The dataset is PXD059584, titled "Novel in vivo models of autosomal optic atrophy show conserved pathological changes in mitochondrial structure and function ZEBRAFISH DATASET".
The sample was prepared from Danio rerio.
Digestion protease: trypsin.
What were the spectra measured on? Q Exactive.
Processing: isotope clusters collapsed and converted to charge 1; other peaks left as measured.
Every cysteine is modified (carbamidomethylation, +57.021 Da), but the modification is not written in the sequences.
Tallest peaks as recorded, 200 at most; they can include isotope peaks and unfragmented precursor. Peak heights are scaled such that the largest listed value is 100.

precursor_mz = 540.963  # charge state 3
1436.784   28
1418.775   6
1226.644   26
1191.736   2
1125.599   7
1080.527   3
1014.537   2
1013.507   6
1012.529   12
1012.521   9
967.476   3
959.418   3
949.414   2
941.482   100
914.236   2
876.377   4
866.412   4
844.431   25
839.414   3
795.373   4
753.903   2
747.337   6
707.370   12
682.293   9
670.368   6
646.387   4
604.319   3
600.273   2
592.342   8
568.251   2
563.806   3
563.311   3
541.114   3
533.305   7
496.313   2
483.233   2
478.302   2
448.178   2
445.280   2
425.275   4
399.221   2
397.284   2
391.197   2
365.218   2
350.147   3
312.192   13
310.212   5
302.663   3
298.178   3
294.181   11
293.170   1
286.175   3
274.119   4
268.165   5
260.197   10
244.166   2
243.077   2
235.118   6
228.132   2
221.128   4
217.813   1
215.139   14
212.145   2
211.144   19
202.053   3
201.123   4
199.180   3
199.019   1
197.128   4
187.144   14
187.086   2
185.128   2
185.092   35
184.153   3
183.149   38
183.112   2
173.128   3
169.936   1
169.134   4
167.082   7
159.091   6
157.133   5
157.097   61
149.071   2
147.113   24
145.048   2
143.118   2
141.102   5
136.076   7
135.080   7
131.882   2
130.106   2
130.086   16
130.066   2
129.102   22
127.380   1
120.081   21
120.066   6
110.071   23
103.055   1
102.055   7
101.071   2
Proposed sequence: PSPLTLAPHDFANIK, 99%
PTMs: none
Elemental formula: C75H117N19O21
Share of listed intensity explained: 77%
Cleavages seen: 12 of 14
Protein: Coatomer subunit beta (copb1, Q66HV4)
Neutral mass: 1619.867 Da
Stretches of unproven order: P1-S2, A12-N13
What each peak is:
  110.071 imm. H
  120.081 imm. F
  129.102 y1-H2O
  130.086 y1-NH3
  130.106 y1-H2O M+1
  147.113 y1
  157.097 a2
  157.133 LA-CO internal
  167.082 b2-H2O
  183.149 PL-CO internal
  184.153 PL-CO internal M+1
  185.092 b2
  185.128 LA internal
  187.144 LT-CO internal
  197.128 LT-H2O internal
  211.144 PL internal
  215.139 LT internal
  228.132 NI internal
  235.118 PH internal
  260.197 y2
  268.165 TLA-H2O internal
  286.175 TLA internal
  294.181 PLT-H2O internal
  298.178 SPL internal
  312.192 PLT internal
  350.147 PHD internal
  399.221 SPLT internal
  425.275 PLTL internal
  445.280 y4
  496.313 PLTLA internal
  563.311 y10++
  568.251 PHDFA internal
  592.342 y5
  670.368 y12++
  682.293 PHDFAN internal
  707.370 y6
  753.903 y14-NH3++
  844.431 y7
  941.482 y8
  1012.521 y9
  1125.599 y10
  1226.644 y11
  1418.775 y13-H2O
  1436.784 y13